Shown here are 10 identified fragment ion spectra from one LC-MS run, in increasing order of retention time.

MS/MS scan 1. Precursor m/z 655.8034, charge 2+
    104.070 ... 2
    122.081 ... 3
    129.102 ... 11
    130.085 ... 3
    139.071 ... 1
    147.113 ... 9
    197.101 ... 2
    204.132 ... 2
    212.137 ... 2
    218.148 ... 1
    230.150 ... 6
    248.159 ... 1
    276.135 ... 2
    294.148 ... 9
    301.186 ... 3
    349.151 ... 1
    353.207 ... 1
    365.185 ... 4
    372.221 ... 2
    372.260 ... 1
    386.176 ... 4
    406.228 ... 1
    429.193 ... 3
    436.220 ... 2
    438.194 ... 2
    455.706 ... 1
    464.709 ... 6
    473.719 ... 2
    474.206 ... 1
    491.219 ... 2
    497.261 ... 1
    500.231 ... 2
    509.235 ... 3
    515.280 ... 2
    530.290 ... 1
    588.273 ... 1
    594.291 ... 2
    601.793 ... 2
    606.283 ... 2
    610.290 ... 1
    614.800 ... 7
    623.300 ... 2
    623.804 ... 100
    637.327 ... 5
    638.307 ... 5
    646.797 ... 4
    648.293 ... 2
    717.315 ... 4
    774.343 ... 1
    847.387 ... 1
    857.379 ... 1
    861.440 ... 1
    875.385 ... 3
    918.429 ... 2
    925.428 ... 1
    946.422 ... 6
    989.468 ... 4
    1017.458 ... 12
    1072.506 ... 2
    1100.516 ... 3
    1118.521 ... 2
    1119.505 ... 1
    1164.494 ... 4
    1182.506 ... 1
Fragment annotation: y1 (147.113), y2 (294.148), y3 (365.185), y4 (436.220), y6 (594.291), y9 (925.428), b4 (386.176), b6 (588.273), b7 (717.315), b8 (774.343), b9 (875.385), b9^2 (438.194), b10 (946.422), b10^2 (473.719), b11 (1017.458), b11^2 (509.235), b12 (1164.494), y1-18 (129.102), y1-17 (130.085), y2-64 (230.150), y2-18 (276.135), y3-64 (301.186), y4-64 (372.221), y6-64 (530.290), b2-17 (197.101), b9-18 (857.379), b9-18^2 (429.193), b10-18^2 (464.709), b11-18^2 (500.231), a9 (847.387), a10 (918.429), a11 (989.468), prec-64^2 (623.804), prec-18^2 (646.797)
Sequence: GRGDTTEGTAAM(ox)K
Certainty: 99%
Also possible: none
Elemental formula: C50H87N17O22S; Precursor mass error: -0.7 ppm; Neutral mass: 1309.592 Da

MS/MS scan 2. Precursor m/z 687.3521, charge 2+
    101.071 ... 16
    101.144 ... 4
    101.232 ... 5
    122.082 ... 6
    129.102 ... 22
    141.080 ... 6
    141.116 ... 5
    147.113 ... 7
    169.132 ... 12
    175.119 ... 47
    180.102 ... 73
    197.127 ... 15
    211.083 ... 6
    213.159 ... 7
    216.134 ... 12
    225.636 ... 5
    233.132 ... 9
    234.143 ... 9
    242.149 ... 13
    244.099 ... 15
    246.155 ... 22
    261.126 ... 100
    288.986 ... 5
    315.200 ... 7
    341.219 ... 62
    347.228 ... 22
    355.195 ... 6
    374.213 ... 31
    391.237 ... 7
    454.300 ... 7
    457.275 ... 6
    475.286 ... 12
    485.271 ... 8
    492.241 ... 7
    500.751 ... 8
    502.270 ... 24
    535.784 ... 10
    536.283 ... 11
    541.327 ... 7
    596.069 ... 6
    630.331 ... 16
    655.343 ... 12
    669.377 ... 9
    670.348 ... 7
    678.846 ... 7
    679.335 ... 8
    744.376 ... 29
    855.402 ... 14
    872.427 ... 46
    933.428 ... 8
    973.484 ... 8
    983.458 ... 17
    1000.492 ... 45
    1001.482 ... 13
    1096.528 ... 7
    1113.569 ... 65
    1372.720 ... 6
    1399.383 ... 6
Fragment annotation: y1 (175.119), y2 (246.155), y8^2 (500.751), y9 (1113.569), b2 (261.126), b3 (374.213), b4 (502.270), b5 (630.331), b6 (744.376), b7 (872.427), b8 (1000.492), y8-17^2 (492.241), y9-17 (1096.528), b2-64 (197.127), b7-17 (855.402), b8-17 (983.458), a2 (233.132), prec-17^2 (678.846), internal IQ (242.149), immonium Q (101.071)
Sequence: IM(ox)IQQNQQQAR
Certainty: 99%
Also possible: none
Elemental formula: C55H96N20O19S; Precursor mass error: +1.1 ppm; Neutral mass: 1372.690 Da

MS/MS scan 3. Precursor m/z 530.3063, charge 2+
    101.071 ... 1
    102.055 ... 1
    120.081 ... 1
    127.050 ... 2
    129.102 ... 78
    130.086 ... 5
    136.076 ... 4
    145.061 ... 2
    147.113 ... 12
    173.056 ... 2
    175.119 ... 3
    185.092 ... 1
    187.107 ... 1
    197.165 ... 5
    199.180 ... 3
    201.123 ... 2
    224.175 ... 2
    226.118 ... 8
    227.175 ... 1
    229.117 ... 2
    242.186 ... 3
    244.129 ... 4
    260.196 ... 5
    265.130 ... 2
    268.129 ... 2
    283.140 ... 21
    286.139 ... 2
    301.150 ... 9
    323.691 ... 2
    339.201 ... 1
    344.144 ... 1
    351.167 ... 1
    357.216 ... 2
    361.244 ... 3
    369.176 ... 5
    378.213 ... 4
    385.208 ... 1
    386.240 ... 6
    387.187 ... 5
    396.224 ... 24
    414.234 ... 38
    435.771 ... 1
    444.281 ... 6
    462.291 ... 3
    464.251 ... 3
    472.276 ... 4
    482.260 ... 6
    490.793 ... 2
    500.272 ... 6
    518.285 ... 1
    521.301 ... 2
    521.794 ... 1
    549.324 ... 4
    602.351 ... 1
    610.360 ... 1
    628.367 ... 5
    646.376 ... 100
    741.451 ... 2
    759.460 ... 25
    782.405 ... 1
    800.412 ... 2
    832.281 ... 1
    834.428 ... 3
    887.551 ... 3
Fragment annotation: y1 (147.113), y2 (260.196), y3 (361.244), y4 (462.291), y5 (549.324), y6 (646.376), y6^2 (323.691), y7 (759.460), y8 (887.551), y8^2 (444.281), b2 (173.056), b3 (301.150), b4 (414.234), b8 (800.412), y1-18 (129.102), y1-17 (130.086), y2-18 (242.186), y6-18 (628.367), y7-18 (741.451), y8-17^2 (435.771), b3-18 (283.140), b4-18 (396.224), b8-18 (782.405), a2 (145.061), a4 (386.240), prec-18^2 (521.301), prec-17^2 (521.794), internal PS (185.092), internal DK (244.129), internal PST-18 (268.129), internal PST (286.139), internal DKL (357.216), internal PSTT (387.187), internal PSTTL (500.272)
Sequence: GDKLPSTTLK
Certainty: 99%
Also possible: none
Elemental formula: C46H82N12O16; Precursor mass error: +0.8 ppm; Neutral mass: 1058.598 Da

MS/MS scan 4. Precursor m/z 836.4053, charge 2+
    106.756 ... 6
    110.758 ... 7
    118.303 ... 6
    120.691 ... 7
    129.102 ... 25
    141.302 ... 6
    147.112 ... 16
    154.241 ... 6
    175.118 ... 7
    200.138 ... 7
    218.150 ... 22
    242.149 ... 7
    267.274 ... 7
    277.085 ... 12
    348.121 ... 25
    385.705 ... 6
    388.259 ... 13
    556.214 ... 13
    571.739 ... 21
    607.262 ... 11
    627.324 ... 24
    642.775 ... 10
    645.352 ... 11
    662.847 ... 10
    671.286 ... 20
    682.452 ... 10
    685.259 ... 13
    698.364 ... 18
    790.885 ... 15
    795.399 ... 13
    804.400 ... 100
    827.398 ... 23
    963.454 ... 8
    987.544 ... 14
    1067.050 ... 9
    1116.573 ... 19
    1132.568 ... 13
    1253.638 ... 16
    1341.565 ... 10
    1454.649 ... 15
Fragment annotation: y1 (147.112), y2 (218.150), y4 (388.259), y7 (645.352), y10 (987.544), y11 (1116.573), y12 (1253.638), y12^2 (627.324), y13^2 (662.847), y14^2 (698.364), b2 (277.085), b3 (348.121), b5 (556.214), b6 (685.259), b10^2 (571.739), b11^2 (607.262), b12^2 (642.775), b13 (1341.565), b13^2 (671.286), b14 (1454.649), y1-18 (129.102), y2-18 (200.138), b9-64 (963.454), prec-64^2 (804.400), prec-18^2 (827.398), internal LQ (242.149)
Sequence: M(ox)EAAHETLQDAAGLAK
Certainty: 99%
Also possible: none
Elemental formula: C69H114N20O26S; Precursor mass error: +1.6 ppm; Neutral mass: 1670.796 Da

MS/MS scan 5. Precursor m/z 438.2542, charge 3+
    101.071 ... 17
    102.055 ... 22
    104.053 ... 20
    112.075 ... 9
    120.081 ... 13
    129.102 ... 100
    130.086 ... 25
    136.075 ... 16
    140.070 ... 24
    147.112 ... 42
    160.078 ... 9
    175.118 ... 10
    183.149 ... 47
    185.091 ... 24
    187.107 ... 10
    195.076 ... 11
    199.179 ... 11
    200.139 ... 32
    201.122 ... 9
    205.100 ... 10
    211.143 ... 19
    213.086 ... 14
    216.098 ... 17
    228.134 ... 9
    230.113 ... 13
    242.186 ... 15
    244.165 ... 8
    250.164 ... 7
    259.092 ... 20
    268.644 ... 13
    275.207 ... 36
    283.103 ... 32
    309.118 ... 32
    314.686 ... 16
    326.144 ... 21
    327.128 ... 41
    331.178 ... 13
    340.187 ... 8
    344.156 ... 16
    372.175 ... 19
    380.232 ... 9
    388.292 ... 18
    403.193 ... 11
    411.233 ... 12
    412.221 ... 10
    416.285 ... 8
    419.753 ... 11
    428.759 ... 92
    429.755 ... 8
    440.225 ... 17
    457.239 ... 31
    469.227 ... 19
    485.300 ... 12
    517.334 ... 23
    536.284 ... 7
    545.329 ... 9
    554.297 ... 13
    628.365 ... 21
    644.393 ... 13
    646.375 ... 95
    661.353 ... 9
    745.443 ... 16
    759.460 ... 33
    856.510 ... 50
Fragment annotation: y1 (147.112), y2 (275.207), y3 (388.292), y4 (517.334), y5 (646.375), y6 (759.460), y6^2 (380.232), y7 (856.510), y7^2 (428.759), y8^2 (485.300), b2 (230.113), b3 (344.156), b4 (457.239), b5 (554.297), y1-18 (129.102), y1-17 (130.086), y4-18^2 (250.164), y5-18 (628.365), y5-18^2 (314.686), y7-18^2 (419.753), b2-17 (213.086), b3-18 (326.144), b3-17 (327.128), b5-18 (536.284), a1 (101.071), internal LP-28 (183.149), internal NL-28 (200.139), internal LP (211.143), internal TN (216.098), internal NL (228.134), internal IK (242.186), internal EE (259.092), internal PIE (340.187), internal IEE (372.175), internal PIEE (469.227), immonium E (102.055)
Sequence: QTNLPIEEIKK
Certainty: 99%
Also possible: none
Elemental formula: C58H101N15O19; Precursor mass error: +0.7 ppm; Neutral mass: 1311.741 Da

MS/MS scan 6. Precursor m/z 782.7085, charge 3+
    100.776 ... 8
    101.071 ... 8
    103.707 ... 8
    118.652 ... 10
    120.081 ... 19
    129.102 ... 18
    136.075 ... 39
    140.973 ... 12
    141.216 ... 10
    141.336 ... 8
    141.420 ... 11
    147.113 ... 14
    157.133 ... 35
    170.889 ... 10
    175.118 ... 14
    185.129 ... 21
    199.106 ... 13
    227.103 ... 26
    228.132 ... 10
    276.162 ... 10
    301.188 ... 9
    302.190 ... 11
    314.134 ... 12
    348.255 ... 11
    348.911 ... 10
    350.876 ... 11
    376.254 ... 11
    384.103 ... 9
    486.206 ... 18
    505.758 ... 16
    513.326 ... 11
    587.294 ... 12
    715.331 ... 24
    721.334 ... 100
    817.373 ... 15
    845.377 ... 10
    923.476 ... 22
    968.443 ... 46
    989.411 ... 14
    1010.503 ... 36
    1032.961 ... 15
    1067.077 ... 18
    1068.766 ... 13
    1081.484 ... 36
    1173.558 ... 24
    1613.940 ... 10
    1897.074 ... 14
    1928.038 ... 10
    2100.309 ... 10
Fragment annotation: y1 (147.113), y3 (376.254), y8 (923.476), y9 (1010.503), y9^2 (505.758), y10^2 (587.294), y16^2 (817.373), y19^2 (968.443), y20^2 (1032.961), y21^2 (1081.484), y21^3 (721.334), b2 (185.129), b13 (1173.558), y1-18 (129.102), a2 (157.133), internal PE-28 (199.106), internal PE (227.103), internal PES (314.134), immonium Q (101.071), immonium F (120.081), immonium Y (136.075)
Sequence: IAPESSQSASGSAYSGFDEVTKK
Certainty: 90%
Also possible: none
Elemental formula: C100H156N26O39; Precursor mass error: +0.6 ppm; Neutral mass: 2345.104 Da

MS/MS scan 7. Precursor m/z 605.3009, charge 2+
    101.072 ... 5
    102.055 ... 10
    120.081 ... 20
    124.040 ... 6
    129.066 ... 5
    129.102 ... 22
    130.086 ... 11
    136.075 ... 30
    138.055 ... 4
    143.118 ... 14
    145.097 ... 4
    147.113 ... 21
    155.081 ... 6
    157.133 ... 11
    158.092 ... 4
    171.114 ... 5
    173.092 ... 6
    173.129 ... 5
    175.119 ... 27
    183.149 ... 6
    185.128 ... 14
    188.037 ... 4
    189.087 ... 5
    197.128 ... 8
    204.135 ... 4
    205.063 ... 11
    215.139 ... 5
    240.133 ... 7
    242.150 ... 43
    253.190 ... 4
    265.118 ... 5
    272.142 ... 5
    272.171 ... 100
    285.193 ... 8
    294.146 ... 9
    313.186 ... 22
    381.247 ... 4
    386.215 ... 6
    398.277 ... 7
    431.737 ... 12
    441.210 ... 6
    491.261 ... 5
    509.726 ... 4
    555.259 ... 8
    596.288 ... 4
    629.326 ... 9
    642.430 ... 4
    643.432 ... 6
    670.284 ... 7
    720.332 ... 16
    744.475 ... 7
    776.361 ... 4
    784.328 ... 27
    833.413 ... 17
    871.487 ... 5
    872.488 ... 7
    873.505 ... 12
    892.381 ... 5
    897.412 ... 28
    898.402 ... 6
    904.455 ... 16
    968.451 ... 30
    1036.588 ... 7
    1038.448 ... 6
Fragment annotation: y1 (147.113), y2 (294.146), y4 (555.259), y5 (670.284), y6 (784.328), y7 (897.412), y8 (968.451), b2 (129.066), b3 (242.150), b4 (313.186), y1-18 (129.102), y1-17 (130.086), y4-64 (491.261), y6-64 (720.332), y7-64 (833.413), y8-64 (904.455), a2 (101.072), a4 (285.193), prec-18^2 (596.288), immonium F (120.081)
Sequence: AGIALNDNFM(ox)K
Certainty: 99%
Also possible: none
Elemental formula: C52H84N14O17S; Precursor mass error: +1.1 ppm; Neutral mass: 1208.587 Da

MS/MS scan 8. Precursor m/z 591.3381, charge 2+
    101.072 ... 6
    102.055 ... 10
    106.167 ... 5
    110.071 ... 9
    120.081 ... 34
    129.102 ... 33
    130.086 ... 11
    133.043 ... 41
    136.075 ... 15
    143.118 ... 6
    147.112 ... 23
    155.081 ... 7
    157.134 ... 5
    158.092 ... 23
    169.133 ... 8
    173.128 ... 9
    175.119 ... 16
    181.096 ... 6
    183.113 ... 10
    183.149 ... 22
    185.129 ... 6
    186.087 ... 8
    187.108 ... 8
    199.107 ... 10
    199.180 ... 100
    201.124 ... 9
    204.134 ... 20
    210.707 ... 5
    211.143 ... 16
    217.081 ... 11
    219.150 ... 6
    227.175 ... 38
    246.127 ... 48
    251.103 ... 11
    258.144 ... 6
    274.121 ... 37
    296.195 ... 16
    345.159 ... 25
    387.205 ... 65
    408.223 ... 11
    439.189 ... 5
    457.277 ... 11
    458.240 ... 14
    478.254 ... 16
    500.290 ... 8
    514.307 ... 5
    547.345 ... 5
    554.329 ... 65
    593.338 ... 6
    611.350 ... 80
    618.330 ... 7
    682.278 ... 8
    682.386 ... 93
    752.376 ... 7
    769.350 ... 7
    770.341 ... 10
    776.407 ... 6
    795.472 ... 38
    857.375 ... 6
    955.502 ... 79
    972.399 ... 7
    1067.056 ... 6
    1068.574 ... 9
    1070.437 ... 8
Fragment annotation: y1 (147.112), y2 (204.134), y5 (457.277), y6 (554.329), y7 (611.350), y8 (682.386), y9 (795.472), y10 (955.502), y10^2 (478.254), b2 (227.175), b3 (387.205), b4 (500.290), y1-18 (129.102), y1-17 (130.086), y2-17 (187.108), a2 (199.180), internal GP (155.081), internal LA-28 (157.134), internal LA (185.129), internal IC(cam)-28 (246.127), internal IC(cam) (274.121), internal C(cam)LA (345.159), internal PPGVG (408.223), internal IC(cam)LA (458.240), immonium C(cam) (133.043)
Sequence: IIC(cam)LAGPPGVGK
Certainty: 99%
Also possible: none
Elemental formula: C53H92N14O14S; Precursor mass error: -1.8 ppm; Neutral mass: 1180.662 Da

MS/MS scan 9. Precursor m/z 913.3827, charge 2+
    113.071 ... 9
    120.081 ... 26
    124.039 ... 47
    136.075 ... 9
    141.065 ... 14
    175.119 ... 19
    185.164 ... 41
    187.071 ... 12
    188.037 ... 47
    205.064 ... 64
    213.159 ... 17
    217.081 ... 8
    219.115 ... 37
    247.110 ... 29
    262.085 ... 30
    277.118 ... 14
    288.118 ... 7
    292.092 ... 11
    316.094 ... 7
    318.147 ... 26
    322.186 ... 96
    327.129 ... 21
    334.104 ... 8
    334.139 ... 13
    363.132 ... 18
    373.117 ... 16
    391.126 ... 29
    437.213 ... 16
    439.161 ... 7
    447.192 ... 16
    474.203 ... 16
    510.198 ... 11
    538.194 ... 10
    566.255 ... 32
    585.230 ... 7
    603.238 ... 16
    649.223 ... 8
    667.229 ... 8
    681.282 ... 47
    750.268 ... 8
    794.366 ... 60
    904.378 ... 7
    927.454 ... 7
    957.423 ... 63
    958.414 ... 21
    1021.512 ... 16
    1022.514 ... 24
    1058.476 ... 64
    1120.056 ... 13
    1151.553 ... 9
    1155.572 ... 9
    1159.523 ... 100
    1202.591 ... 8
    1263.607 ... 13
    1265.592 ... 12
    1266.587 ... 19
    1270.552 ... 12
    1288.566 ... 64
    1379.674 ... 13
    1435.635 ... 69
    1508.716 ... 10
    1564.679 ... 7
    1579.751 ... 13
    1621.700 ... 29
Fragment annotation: y1 (175.119), y2 (322.186), y3 (437.213), y4 (566.255), y5 (681.282), y6 (794.366), y7 (957.423), y8 (1058.476), y9 (1159.523), y10 (1288.566), y11 (1435.635), y12 (1564.679), y13 (1621.700), b2 (205.064), b3 (262.085), b4 (391.126), b5 (538.194), y10-18 (1270.552), b2-64 (141.065), b4-64 (327.129), b4-18 (373.117), b6-64 (603.238), b6-18 (649.223), b7-18 (750.268), a4 (363.132), a5 (510.198), prec-18^2 (904.378), internal GE (187.071), internal EF (277.118), internal M(ox)GE-18 (316.094), internal M(ox)GE (334.104), internal GEF (334.139), immonium F (120.081), immonium Y (136.075)
Sequence: GM(ox)GEFETTYLDEDFR
Certainty: 99%
Also possible: none
Elemental formula: C79H112N18O30S; Precursor mass error: -0.2 ppm; Neutral mass: 1824.751 Da

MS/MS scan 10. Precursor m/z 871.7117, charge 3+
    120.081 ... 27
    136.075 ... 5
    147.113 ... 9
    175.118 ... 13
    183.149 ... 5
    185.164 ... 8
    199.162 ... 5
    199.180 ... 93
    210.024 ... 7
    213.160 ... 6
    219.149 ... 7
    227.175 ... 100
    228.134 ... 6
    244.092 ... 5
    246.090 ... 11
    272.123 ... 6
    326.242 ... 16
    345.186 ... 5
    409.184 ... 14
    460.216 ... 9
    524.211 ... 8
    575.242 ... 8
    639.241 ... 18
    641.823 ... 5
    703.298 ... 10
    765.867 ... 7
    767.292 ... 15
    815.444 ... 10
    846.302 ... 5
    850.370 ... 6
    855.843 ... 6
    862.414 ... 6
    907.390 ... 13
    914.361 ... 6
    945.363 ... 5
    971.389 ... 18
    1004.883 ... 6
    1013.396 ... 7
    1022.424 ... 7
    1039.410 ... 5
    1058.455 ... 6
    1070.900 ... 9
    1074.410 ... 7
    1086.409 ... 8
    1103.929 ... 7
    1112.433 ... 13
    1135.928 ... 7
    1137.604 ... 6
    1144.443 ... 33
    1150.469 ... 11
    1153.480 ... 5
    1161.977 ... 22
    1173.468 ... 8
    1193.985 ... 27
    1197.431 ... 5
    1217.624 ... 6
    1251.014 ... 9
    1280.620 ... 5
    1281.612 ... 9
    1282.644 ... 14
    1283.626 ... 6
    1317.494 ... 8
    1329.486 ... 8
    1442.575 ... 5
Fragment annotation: y1 (175.118), y3 (409.184), y4 (524.211), y5 (639.241), y6 (767.292), y7 (914.361), y8 (971.389), y9 (1086.409), y11 (1329.486), y12 (1442.575), y14^2 (855.843), y17^2 (1013.396), y18^2 (1070.900), y19^2 (1144.443), y20^2 (1193.985), b2 (227.175), b3 (326.242), b15^2 (850.370), y3-64 (345.186), y5-64 (575.242), y6-64 (703.298), y8-64 (907.390), y10-64 (1150.469), y10-17 (1197.431), y17-17^2 (1004.883), y19-17^2 (1135.928), y20-64^2 (1161.977), a2 (199.180), internal LV-28 (185.164), internal LV (213.160), internal DQ (244.092), immonium F (120.081)
Sequence: ILVFDEADHMLDQDGFQDDSM(ox)R
Certainty: 99%
Also possible: none
Elemental formula: C110H165N29O41S2; Precursor mass error: -1.0 ppm; Neutral mass: 2612.113 Da

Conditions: Origin (species): Marchantia polymorpha. The study compares Marchantia polymorpha knock-down mutants of the FERONIA homolog (Mpfer-1) and the MARIS homolog (Mpmri-1) with wild-type Tak-1 and Tak-2 by transcriptomics and proteomics. It asks how these cell wall integrity components regulate defense and abscisic acid responses. Thalli with rhizoids ground, urea/DTT extraction, chloroform-methanol precipitation, trypsin digest; pooled library SCX StageTip fractionation; EASY-nLC 1200 C18 nanoLC, Q Exactive Plus, data-dependent Top15 HCD. Conditions of this sample: run type: fraction series; material: thallus with rhizoids; pooled conditions: Tak-1, Tak-2, Mpfer-1, Mpmri-1; extract: strong cation exchange fractionation; fraction: SCX fraction 6. The digesting enzyme was trypsin. Tandem mass spectra were obtained on Q Exactive Plus by means of HCD fragmentation.